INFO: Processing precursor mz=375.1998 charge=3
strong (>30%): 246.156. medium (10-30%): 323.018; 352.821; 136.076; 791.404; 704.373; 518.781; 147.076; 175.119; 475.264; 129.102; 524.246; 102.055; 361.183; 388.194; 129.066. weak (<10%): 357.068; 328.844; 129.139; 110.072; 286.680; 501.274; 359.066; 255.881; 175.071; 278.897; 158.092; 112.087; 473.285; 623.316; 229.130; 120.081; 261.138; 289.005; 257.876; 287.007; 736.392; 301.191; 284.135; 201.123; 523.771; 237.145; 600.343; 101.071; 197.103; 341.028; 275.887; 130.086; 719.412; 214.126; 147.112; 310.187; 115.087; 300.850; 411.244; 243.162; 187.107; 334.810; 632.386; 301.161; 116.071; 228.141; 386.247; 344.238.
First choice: SSGRIVYDAR 99%
Modified residues: none | Theoretical neutral mass: 1122.5782 Da | Error: -0.5 ppm | Share of listed intensity explained: 49% | Protein match: Spermatid maturation protein 1 (SPEM1, Q8N4L4) | Protein positions: 256-265 | Precursor neutral mass: 1122.578 Da | Residues whose order the peaks leave open: G3-R4
Interpreted peaks: 112.087 R-NH3 immonium, 136.076 Y immonium, 147.076 a2, 158.092 y1-NH3, 175.071 b2, 175.119 y1, 229.130 y2-NH3, 246.156 y2, 301.161 internal SGR, 361.183 y3, 388.194 b4, 473.285 a5, 475.264 y8++, 501.274 b5, 518.781 y9++, 524.246 y4, 600.343 b6, 623.316 y5, 736.392 y6

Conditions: The sample under study is from Homo sapiens. Conditions of this sample: material: ejaculated spermatozoa. The digest was prepared with trypsin. Tandem mass spectra were obtained by HCD.